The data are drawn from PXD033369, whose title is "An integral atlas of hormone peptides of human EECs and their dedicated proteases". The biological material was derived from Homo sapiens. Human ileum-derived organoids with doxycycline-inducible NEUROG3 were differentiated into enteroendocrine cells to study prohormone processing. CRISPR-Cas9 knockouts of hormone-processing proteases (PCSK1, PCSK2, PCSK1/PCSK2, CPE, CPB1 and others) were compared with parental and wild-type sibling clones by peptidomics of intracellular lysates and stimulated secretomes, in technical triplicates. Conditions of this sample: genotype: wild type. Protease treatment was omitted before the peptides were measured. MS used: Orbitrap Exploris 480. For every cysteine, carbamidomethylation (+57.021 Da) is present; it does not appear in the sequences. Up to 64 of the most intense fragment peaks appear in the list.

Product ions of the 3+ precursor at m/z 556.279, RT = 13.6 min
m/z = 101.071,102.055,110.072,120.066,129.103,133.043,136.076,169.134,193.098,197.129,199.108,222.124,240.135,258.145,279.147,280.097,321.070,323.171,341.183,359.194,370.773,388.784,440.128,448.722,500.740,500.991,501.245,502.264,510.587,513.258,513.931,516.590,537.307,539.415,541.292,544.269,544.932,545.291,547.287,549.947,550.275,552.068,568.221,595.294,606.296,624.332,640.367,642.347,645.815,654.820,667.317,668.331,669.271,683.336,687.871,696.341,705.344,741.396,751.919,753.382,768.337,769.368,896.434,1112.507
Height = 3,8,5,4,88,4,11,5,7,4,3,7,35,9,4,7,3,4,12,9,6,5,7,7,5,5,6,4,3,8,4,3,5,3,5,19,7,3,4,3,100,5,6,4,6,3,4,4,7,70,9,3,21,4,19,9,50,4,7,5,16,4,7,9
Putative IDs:
* EKTPVSEKVTKCCT	secure
Monoisotopic mass: 1665.8066 Da | Share of listed intensity explained: 61% | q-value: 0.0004 | Source protein: Albumin (ALB, P02769) | Position in protein: 488-501 | Protein's organism: Bos taurus
Assignments: [(120.066, "y1"), (280.097, "y2"), (440.128, "y3"), (568.221, "y4"), (669.271, "y5"), (768.337, "y6"), (896.434, "y7"), (448.722, "y7(2+)"), (1112.507, "y9"), (606.296, "y10(2+)"), (654.820, "y11(2+)"), (705.344, "y12(2+)"), (258.145, "b2"), (359.194, "b3"), (642.347, "b6"), (645.815, "y11-18(2+)"), (696.341, "y12-18(2+)"), (240.135, "b2-18"), (341.183, "b3-18"), (537.307, "b5-18"), (624.332, "b6-18"), (753.382, "b7-18"), (102.055, "a1"), (550.275, "precursor-18(3+)"), (169.134, "int. PV-28"), (197.129, "int. PV"), (199.108, "int. TP"), (321.070, "int. CC"), (640.367, "int. PVSEKV"), (133.043, "imm. C(cam)")]